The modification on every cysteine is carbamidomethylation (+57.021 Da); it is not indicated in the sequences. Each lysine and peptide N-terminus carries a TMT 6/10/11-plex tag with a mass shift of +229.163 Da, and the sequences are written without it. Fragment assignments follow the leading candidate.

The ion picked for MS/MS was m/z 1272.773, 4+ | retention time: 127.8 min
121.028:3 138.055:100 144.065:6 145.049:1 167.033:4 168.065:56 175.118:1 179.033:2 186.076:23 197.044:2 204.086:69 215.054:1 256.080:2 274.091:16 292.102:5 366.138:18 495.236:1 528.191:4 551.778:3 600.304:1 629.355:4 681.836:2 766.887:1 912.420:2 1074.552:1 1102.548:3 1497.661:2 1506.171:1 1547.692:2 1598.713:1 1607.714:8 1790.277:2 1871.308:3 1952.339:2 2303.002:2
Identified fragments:
138.055	oxonium HexNAc fragment
144.065	oxonium HexNAc fragment
168.065	oxonium HexNAc-2H2O
175.118	y1+
186.076	oxonium HexNAc-H2O
204.086	oxonium HexNAc
274.091	oxonium NeuAc-H2O
292.102	oxonium NeuAc
366.138	oxonium HexHexNAc
495.236	b7++
528.191	oxonium Hex2HexNAc
551.778	b8++
600.304	b9++
629.355	b4+
681.836	b10++
766.887	b12++
1074.552	a8+
1102.548	b8+
1506.171	Y0++
1607.714	Y1++
1790.277	Y3++
1871.308	Y4++
1952.339	Y5++
2303.002	b18+
Possible identities:
* GRADECALPYLGATCYCDLFCN[Glycan:HexNAc4Hex6NeuAc1]R picked at isotope +1: 0.90
Mods: an N-glycan of composition HexNAc4Hex6NeuAc1 on N22
Calculated monoisotopic mass: 5086.0695 Da
Bonds covered: 8 of 22
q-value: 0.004
Species: Mus musculus
Neutral mass: 5087.063 Da (M+1 peak)

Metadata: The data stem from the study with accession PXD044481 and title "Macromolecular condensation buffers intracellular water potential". The sample is from Mus musculus. Sample details: material: primary lung fibroblasts; tmt channels: control, hypoosmotic, hyperosmotic, low temperature, high temperature (duplicates) mixed in one run. Proteolysis: trypsin. Instrument = Q Exactive; fragmentation = HCD.